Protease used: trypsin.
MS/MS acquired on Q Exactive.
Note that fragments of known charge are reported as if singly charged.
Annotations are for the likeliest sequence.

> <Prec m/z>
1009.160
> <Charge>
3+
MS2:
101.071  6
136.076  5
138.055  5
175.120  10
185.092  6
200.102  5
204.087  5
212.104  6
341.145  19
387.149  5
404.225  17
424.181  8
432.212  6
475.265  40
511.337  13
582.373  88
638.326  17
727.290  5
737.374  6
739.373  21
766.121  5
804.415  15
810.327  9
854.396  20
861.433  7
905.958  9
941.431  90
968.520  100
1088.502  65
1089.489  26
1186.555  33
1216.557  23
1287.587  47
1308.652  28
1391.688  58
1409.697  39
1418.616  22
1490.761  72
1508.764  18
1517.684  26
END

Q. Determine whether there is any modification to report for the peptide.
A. Negative.

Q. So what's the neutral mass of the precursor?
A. 3024.458 Da; that is (m/z − 1.00728) times 3.

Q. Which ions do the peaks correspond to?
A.
m/z 175.12: y1+ +R
m/z 404.23: y3+ +TQ
m/z 475.27: y4+ +A
m/z 638.33: y5+ +Y
m/z 739.37: y6+ +T
m/z 854.40: y7+ +D
m/z 941.43: y8+ +S
m/z 1088.50: y9+ +F
m/z 1216.56: y10+ +Q
m/z 1287.59: y11+ +A
m/z 1418.62: y12+ +M
m/z 1517.68: y13+ +V
m/z 511.34: b4+
m/z 582.37: b5+ +A
m/z 968.52: b9+
m/z 1308.65: b12+ +PNE
m/z 1409.70: b13+ +T
m/z 1508.76: b14+ +V
m/z 804.42: b15++ +V
m/z 1391.69: b13-H2O+
m/z 1490.76: b14-H2O+
m/z 861.43: b16-NH3++
m/z 185.09: internal PS
m/z 200.10: internal AQ
m/z 212.10: internal PN
m/z 341.15: internal PNE
m/z 387.15: internal PSSD
m/z 101.07: Q immonium
m/z 136.08: Y immonium

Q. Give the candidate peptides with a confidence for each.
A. RIQIAPSSDPNETVVMAQFSDTYATQR, probability 99%

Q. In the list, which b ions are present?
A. b4, b5, b9, b12, b13, b14 and b15.

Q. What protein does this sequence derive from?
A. RNA-binding protein (Tb11.01.5680, Q382C8), residues 72 to 98.